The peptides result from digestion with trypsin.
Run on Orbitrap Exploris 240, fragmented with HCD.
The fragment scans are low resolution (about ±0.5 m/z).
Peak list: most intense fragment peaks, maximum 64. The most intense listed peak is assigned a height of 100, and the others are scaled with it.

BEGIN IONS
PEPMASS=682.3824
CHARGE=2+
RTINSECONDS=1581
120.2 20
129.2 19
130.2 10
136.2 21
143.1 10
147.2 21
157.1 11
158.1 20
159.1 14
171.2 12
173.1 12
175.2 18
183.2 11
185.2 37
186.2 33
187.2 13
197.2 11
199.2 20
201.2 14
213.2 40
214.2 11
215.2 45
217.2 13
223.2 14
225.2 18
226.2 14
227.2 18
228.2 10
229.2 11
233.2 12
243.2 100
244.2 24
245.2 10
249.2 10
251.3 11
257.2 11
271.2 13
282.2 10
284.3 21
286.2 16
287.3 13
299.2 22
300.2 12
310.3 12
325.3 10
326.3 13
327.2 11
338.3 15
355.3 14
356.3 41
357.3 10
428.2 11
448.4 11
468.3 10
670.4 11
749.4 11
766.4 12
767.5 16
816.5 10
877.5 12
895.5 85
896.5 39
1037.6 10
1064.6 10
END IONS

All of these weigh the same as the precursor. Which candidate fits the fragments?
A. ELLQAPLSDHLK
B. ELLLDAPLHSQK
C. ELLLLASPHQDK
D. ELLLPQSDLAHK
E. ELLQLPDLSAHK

Choice D (ELLLPQSDLAHK).

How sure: 0.99
Annotated peaks:
129.2	y1-H2O
147.2	y1
215.2	a2
225.2	b2-H2O
243.2	b2
284.3	y2
338.3	b3-H2O or y3-NH3
355.3	y3
356.3	b3
357.3	b3 isotope
448.4	y8 2+
468.3	y4
670.4	y6
877.5	y8-H2O
895.5	y8